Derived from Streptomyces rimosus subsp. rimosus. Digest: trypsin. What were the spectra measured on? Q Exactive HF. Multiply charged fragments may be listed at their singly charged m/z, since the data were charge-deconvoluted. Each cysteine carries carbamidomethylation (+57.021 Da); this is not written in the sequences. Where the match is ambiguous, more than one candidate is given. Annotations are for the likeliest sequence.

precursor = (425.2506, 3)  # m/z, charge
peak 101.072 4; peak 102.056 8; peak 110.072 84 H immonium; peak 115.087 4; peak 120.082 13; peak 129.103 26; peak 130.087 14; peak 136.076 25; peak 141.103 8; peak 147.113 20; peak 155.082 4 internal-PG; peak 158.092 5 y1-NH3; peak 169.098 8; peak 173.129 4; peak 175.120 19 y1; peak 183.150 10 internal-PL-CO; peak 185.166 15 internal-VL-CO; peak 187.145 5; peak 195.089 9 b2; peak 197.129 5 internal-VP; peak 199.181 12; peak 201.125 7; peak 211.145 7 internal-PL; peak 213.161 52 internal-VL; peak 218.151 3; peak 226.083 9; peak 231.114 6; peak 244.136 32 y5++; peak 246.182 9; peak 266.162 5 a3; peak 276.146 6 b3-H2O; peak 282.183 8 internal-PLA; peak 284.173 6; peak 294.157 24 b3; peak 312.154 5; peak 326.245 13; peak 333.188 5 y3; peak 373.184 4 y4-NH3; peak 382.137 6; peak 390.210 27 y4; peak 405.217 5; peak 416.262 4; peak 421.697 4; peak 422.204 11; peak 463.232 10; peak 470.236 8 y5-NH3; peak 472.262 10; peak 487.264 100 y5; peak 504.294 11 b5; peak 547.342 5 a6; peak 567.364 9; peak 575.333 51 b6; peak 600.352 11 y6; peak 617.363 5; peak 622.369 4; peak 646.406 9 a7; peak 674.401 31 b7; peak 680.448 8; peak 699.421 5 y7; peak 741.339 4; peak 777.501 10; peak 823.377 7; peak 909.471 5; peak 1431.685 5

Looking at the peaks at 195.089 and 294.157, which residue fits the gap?
The gap equals 99.068 and corresponds to valine (V), which has a residue mass of 99.068.

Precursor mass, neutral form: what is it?
Neutral mass = 3 × (m/z − 1.00728) = 1272.730 Da.

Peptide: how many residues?
Peptide length = 13 residues.

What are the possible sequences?
HGVPLAVLPGGTR (0.99)

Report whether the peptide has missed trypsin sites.
Zero.

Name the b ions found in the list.
b2, b3, b5, b6 and b7.

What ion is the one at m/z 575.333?
m/z 575.333 is assigned as b6, that is, the first 6 residues (HGVPLA), charge 1+.

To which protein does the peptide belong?
Lipid kinase BmrU (bmrU, A0ABY3YV39), residues 300 to 312.